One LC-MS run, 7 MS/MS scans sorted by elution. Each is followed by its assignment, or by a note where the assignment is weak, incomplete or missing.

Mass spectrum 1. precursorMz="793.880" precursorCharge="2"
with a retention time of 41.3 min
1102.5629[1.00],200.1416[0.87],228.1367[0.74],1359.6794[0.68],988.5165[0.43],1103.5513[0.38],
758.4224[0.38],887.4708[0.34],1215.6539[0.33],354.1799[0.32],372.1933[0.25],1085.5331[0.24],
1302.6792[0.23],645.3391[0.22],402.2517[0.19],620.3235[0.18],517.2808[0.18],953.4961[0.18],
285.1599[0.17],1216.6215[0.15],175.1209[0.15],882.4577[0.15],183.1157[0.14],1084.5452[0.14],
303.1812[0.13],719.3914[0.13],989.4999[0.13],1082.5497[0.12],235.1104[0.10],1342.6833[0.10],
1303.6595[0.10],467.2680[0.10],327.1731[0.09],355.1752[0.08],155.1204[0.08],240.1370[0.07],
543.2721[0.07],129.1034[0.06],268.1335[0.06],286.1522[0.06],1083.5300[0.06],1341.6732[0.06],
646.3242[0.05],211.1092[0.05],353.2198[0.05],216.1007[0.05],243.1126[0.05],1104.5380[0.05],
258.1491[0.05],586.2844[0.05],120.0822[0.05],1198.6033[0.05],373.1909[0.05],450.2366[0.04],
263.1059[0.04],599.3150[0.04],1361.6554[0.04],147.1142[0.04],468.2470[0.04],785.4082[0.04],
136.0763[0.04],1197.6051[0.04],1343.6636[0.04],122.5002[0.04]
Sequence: DFNQEAYVGGTMVR
Certainty: 90%
Matched intensity: 11%
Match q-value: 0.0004
Precursor neutral mass: 1585.745 Da
Fragment ions:
1102.5629[1.00] ?,200.1416[0.87] ?,228.1367[0.74] ?,1359.6794[0.68] ?,988.5165[0.43] ?,1103.5513[0.38] ?,
758.4224[0.38] ?,887.4708[0.34] ?,1215.6539[0.33] ?,354.1799[0.32] ?,372.1933[0.25] ?,1085.5331[0.24] ?,
1302.6792[0.23] ?,645.3391[0.22] ?,402.2517[0.19] ?,620.3235[0.18] y6,517.2808[0.18] ?,953.4961[0.18] y9,
285.1599[0.17] ?,1216.6215[0.15] ?,175.1209[0.15] y1,882.4577[0.15] y8,183.1157[0.14] ?,1084.5452[0.14] ?,
303.1812[0.13] ?,719.3914[0.13] y7,989.4999[0.13] ?,1082.5497[0.12] y10,235.1104[0.10] a2,1342.6833[0.10] ?,
1303.6595[0.10] ?,467.2680[0.10] ?,327.1731[0.09] ?,355.1752[0.08] ?,155.1204[0.08] ?,240.1370[0.07] ?,
543.2721[0.07] ?,129.1034[0.06] ?,268.1335[0.06] ?,286.1522[0.06] ?,1083.5300[0.06] ?,1341.6732[0.06] ?,
646.3242[0.05] ?,211.1092[0.05] ?,353.2198[0.05] ?,216.1007[0.05] ?,243.1126[0.05] ?,1104.5380[0.05] ?,
258.1491[0.05] ?,586.2844[0.05] ?,120.0822[0.05] imm(F),1198.6033[0.05] ?,373.1909[0.05] ?,450.2366[0.04] ?,
263.1059[0.04] b2,599.3150[0.04] ?,1361.6554[0.04] ?,147.1142[0.04] ?,468.2470[0.04] y9-H2O++,785.4082[0.04] ?,
136.0763[0.04] imm(Y),1197.6051[0.04] ?,1343.6636[0.04] ?,122.5002[0.04] ?

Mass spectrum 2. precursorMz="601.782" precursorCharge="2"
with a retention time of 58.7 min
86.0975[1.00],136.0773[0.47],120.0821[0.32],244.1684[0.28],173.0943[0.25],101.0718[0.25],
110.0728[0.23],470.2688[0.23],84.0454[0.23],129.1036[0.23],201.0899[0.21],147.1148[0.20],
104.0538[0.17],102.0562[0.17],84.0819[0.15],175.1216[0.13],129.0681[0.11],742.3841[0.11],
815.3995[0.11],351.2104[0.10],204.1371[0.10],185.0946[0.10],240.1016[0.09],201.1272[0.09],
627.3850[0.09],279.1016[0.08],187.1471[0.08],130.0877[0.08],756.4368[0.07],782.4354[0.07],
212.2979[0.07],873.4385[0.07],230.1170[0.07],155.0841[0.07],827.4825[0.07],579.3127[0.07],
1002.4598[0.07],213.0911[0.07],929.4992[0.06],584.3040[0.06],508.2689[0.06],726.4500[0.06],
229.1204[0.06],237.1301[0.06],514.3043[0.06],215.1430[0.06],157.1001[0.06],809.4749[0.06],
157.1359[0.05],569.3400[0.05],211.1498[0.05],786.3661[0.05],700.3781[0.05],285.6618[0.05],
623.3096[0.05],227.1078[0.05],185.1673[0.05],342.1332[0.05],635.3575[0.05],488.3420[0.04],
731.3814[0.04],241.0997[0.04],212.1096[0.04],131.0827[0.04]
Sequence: AEEMYDIFGK
Certainty: 75%
Precursor neutral mass: 1201.549 Da
Fragment ions:
86.0975[1.00] imm(L/I),136.0773[0.47] imm(Y),120.0821[0.32] imm(F),244.1684[0.28] ?,173.0943[0.25] a2,101.0718[0.25] ?,
110.0728[0.23] ?,470.2688[0.23] ?,84.0454[0.23] imm(E-H2O),129.1036[0.23] y1-H2O,201.0899[0.21] b2,147.1148[0.20] y1,
104.0538[0.17] imm(M),102.0562[0.17] imm(E),84.0819[0.15] imm(K-NH3),175.1216[0.13] ?,129.0681[0.11] ?,742.3841[0.11] y6,
815.3995[0.11] ?,351.2104[0.10] y3,204.1371[0.10] y2,185.0946[0.10] ?,240.1016[0.09] ?,201.1272[0.09] ?,
627.3850[0.09] ?,279.1016[0.08] ?,187.1471[0.08] ?,130.0877[0.08] y1-NH3,756.4368[0.07] ?,782.4354[0.07] ?,
212.2979[0.07] ?,873.4385[0.07] y7,230.1170[0.07] ?,155.0841[0.07] ?,827.4825[0.07] ?,579.3127[0.07] y5,
1002.4598[0.07] y8,213.0911[0.07] ?,929.4992[0.06] ?,584.3040[0.06] ?,508.2689[0.06] ?,726.4500[0.06] ?,
229.1204[0.06] ?,237.1301[0.06] ?,514.3043[0.06] ?,215.1430[0.06] ?,157.1001[0.06] ?,809.4749[0.06] ?,
157.1359[0.05] ?,569.3400[0.05] ?,211.1498[0.05] ?,786.3661[0.05] ?,700.3781[0.05] ?,285.6618[0.05] ?,
623.3096[0.05] ?,227.1078[0.05] ?,185.1673[0.05] ?,342.1332[0.05] ?,635.3575[0.05] ?,488.3420[0.04] ?,
731.3814[0.04] ?,241.0997[0.04] ?,212.1096[0.04] ?,131.0827[0.04] ?

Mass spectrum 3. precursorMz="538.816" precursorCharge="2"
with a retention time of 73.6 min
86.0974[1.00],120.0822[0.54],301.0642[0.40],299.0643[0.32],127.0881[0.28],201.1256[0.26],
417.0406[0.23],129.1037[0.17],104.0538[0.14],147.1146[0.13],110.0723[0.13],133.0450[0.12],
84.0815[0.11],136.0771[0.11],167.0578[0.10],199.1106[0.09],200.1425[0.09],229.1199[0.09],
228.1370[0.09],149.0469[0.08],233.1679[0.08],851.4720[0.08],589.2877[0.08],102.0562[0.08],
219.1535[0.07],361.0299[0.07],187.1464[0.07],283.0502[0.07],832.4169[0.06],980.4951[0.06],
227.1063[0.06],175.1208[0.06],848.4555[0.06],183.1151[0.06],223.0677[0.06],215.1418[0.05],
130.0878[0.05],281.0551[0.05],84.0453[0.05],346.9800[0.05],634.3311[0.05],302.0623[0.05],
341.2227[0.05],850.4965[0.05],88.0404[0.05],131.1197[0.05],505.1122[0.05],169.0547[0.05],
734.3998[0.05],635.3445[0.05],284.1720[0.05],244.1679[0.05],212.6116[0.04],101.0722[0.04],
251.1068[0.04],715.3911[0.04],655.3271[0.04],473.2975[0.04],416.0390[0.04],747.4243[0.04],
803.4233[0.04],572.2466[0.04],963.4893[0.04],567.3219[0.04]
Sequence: not identified
Precursor neutral mass: 1075.617 Da

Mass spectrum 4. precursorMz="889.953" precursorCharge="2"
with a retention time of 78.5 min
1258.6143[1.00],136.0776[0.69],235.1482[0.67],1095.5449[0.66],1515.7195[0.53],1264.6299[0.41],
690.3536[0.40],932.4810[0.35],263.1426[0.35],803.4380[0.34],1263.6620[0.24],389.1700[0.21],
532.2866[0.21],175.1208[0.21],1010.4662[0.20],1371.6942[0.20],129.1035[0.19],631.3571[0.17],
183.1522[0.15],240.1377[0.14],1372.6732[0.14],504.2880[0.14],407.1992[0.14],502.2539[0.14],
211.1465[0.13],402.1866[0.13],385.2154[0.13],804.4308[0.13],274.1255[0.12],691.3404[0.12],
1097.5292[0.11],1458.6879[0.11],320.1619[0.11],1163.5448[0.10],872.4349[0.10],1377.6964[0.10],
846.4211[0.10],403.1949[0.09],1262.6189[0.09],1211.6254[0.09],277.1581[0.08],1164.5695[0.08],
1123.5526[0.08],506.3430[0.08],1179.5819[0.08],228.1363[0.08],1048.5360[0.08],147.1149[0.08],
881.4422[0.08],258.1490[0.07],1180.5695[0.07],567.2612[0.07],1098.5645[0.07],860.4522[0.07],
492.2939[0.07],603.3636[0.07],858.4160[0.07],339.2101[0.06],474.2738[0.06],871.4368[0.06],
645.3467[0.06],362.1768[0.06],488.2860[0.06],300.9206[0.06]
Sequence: LC(cam)QITDSTMLQAIER
Certainty: 75%
Precursor neutral mass: 1777.891 Da
Fragment ions:
1258.6143[1.00] ?,136.0776[0.69] ?,235.1482[0.67] ?,1095.5449[0.66] ?,1515.7195[0.53] ?,1264.6299[0.41] y11,
690.3536[0.40] ?,932.4810[0.35] ?,263.1426[0.35] ?,803.4380[0.34] ?,1263.6620[0.24] ?,389.1700[0.21] ?,
532.2866[0.21] ?,175.1208[0.21] y1,1010.4662[0.20] ?,1371.6942[0.20] ?,129.1035[0.19] ?,631.3571[0.17] ?,
183.1522[0.15] ?,240.1377[0.14] ?,1372.6732[0.14] ?,504.2880[0.14] ?,407.1992[0.14] ?,502.2539[0.14] ?,
211.1465[0.13] ?,402.1866[0.13] b3,385.2154[0.13] ?,804.4308[0.13] ?,274.1255[0.12] b2,691.3404[0.12] ?,
1097.5292[0.11] ?,1458.6879[0.11] b13-NH3,320.1619[0.11] ?,1163.5448[0.10] b10,872.4349[0.10] ?,1377.6964[0.10] y12,
846.4211[0.10] ?,403.1949[0.09] ?,1262.6189[0.09] ?,1211.6254[0.09] ?,277.1581[0.08] ?,1164.5695[0.08] ?,
1123.5526[0.08] ?,506.3430[0.08] ?,1179.5819[0.08] ?,228.1363[0.08] ?,1048.5360[0.08] y9,147.1149[0.08] ?,
881.4422[0.08] prec-NH3++,258.1490[0.07] ?,1180.5695[0.07] ?,567.2612[0.07] ?,1098.5645[0.07] ?,860.4522[0.07] y7,
492.2939[0.07] ?,603.3636[0.07] ?,858.4160[0.07] ?,339.2101[0.06] ?,474.2738[0.06] ?,871.4368[0.06] ?,
645.3467[0.06] ?,362.1768[0.06] ?,488.2860[0.06] y4,300.9206[0.06] ?

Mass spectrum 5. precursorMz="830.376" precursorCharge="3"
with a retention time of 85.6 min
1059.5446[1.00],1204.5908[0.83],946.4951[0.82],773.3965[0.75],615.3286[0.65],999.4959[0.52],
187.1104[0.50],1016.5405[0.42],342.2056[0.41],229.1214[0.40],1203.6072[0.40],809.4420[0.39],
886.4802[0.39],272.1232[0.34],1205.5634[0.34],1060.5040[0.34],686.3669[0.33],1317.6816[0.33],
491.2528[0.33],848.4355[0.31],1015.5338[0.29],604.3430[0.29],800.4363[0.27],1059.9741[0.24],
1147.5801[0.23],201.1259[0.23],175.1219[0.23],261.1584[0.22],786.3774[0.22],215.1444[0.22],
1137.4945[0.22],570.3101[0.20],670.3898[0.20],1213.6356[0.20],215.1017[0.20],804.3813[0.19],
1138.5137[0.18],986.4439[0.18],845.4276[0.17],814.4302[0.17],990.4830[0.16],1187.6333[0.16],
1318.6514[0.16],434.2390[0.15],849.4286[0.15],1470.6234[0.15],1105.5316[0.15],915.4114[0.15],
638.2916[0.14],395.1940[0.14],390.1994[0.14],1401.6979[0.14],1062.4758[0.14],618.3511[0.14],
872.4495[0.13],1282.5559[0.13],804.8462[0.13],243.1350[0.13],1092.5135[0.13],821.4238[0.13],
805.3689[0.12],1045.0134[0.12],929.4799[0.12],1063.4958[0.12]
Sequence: DVGVFTFDHGMGYFESC(cam)NIHR via the M+1 peak
Certainty: 90%
Matched intensity: 13%
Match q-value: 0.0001
Precursor neutral mass: 2488.106 Da (M+1 peak)
Fragment ions:
1059.5446[1.00] ?,1204.5908[0.83] ?,946.4951[0.82] ?,773.3965[0.75] ?,615.3286[0.65] ?,999.4959[0.52] ?,
187.1104[0.50] a2,1016.5405[0.42] ?,342.2056[0.41] ?,229.1214[0.40] ?,1203.6072[0.40] ?,809.4420[0.39] ?,
886.4802[0.39] ?,272.1232[0.34] b3,1205.5634[0.34] ?,1060.5040[0.34] ?,686.3669[0.33] ?,1317.6816[0.33] ?,
491.2528[0.33] ?,848.4355[0.31] ?,1015.5338[0.29] ?,604.3430[0.29] ?,800.4363[0.27] ?,1059.9741[0.24] ?,
1147.5801[0.23] ?,201.1259[0.23] ?,175.1219[0.23] y1,261.1584[0.22] ?,786.3774[0.22] y6,215.1444[0.22] ?,
1137.4945[0.22] y19++,570.3101[0.20] ?,670.3898[0.20] ?,1213.6356[0.20] ?,215.1017[0.20] b2,804.3813[0.19] ?,
1138.5137[0.18] ?,986.4439[0.18] ?,845.4276[0.17] ?,814.4302[0.17] ?,990.4830[0.16] ?,1187.6333[0.16] ?,
1318.6514[0.16] ?,434.2390[0.15] ?,849.4286[0.15] ?,1470.6234[0.15] y12,1105.5316[0.15] ?,915.4114[0.15] y7,
638.2916[0.14] ?,395.1940[0.14] ?,390.1994[0.14] ?,1401.6979[0.14] ?,1062.4758[0.14] y8,618.3511[0.14] ?,
872.4495[0.13] ?,1282.5559[0.13] y10,804.8462[0.13] ?,243.1350[0.13] ?,1092.5135[0.13] ?,821.4238[0.13] ?,
805.3689[0.12] ?,1045.0134[0.12] ?,929.4799[0.12] ?,1063.4958[0.12] ?

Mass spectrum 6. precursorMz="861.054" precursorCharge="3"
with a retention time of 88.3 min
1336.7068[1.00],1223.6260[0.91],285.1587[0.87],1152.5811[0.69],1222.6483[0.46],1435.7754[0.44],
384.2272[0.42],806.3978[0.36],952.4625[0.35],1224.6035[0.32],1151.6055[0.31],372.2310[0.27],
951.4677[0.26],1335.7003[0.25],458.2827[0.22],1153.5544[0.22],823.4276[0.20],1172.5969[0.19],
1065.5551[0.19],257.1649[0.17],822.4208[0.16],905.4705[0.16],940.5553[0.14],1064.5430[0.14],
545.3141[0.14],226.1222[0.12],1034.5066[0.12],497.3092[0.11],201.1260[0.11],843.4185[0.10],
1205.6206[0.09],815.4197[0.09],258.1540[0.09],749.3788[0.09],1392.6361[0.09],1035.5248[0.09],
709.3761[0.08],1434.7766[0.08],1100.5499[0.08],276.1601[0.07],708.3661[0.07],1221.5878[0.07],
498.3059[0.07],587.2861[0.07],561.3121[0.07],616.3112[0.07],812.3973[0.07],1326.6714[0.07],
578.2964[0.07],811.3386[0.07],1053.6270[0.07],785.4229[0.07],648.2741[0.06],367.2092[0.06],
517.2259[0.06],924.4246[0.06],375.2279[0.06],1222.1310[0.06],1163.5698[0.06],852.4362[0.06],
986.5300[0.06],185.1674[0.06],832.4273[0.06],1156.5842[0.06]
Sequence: VC(cam)QEMYLTYGDGEEVGGMWVEK via the M+1 peak
Certainty: 90%
Matched intensity: 9%
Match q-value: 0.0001
Precursor neutral mass: 2580.140 Da (M+1 peak)
Fragment ions:
1336.7068[1.00] ?,1223.6260[0.91] ?,285.1587[0.87] ?,1152.5811[0.69] ?,1222.6483[0.46] ?,1435.7754[0.44] ?,
384.2272[0.42] ?,806.3978[0.36] y7,952.4625[0.35] ?,1224.6035[0.32] ?,1151.6055[0.31] ?,372.2310[0.27] ?,
951.4677[0.26] ?,1335.7003[0.25] ?,458.2827[0.22] ?,1153.5544[0.22] ?,823.4276[0.20] ?,1172.5969[0.19] ?,
1065.5551[0.19] ?,257.1649[0.17] ?,822.4208[0.16] ?,905.4705[0.16] y8,940.5553[0.14] ?,1064.5430[0.14] ?,
545.3141[0.14] ?,226.1222[0.12] ?,1034.5066[0.12] y9,497.3092[0.11] ?,201.1260[0.11] ?,843.4185[0.10] ?,
1205.6206[0.09] ?,815.4197[0.09] ?,258.1540[0.09] ?,749.3788[0.09] y6,1392.6361[0.09] y13,1035.5248[0.09] ?,
709.3761[0.08] ?,1434.7766[0.08] ?,1100.5499[0.08] ?,276.1601[0.07] y2,708.3661[0.07] ?,1221.5878[0.07] ?,
498.3059[0.07] ?,587.2861[0.07] ?,561.3121[0.07] y4,616.3112[0.07] ?,812.3973[0.07] ?,1326.6714[0.07] ?,
578.2964[0.07] ?,811.3386[0.07] ?,1053.6270[0.07] ?,785.4229[0.07] ?,648.2741[0.06] ?,367.2092[0.06] ?,
517.2259[0.06] ?,924.4246[0.06] ?,375.2279[0.06] y3,1222.1310[0.06] ?,1163.5698[0.06] y10,852.4362[0.06] ?,
986.5300[0.06] ?,185.1674[0.06] ?,832.4273[0.06] ?,1156.5842[0.06] ?

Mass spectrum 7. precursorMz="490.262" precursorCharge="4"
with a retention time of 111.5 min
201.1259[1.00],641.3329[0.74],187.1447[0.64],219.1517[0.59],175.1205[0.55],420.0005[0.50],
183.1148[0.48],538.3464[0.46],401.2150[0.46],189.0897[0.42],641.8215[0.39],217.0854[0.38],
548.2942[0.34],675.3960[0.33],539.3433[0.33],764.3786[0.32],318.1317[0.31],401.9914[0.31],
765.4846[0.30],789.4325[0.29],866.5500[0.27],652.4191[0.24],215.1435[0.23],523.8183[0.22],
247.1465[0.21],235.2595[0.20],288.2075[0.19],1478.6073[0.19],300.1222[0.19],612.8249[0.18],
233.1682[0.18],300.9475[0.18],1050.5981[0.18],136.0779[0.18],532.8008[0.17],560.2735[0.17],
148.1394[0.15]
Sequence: SETIFVGC(cam)EFLHHLLR
Certainty: 99%
Matched intensity: 33%
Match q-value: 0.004
Precursor neutral mass: 1957.019 Da
Fragment ions:
201.1259[1.00] ?,641.3329[0.74] y10++,187.1447[0.64] ?,219.1517[0.59] ?,175.1205[0.55] y1,420.0005[0.50] ?,
183.1148[0.48] ?,538.3464[0.46] y4,401.2150[0.46] ?,189.0897[0.42] a2,641.8215[0.39] ?,217.0854[0.38] b2,
548.2942[0.34] ?,675.3960[0.33] y5,539.3433[0.33] ?,764.3786[0.32] ?,318.1317[0.31] b3,401.9914[0.31] ?,
765.4846[0.30] ?,789.4325[0.29] ?,866.5500[0.27] ?,652.4191[0.24] ?,215.1435[0.23] ?,523.8183[0.22] ?,
247.1465[0.21] ?,235.2595[0.20] ?,288.2075[0.19] y2,1478.6073[0.19] ?,300.1222[0.19] b3-H2O,612.8249[0.18] y9++,
233.1682[0.18] ?,300.9475[0.18] ?,1050.5981[0.18] ?,136.0779[0.18] ?,532.8008[0.17] y8++,560.2735[0.17] b5-H2O,
148.1394[0.15] ?

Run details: Biological source: Homo sapiens. Conditions of this sample: strain: HK-2; material: cells. Protease: trypsin. MS2 spectra: HCD, acquired on Q Exactive.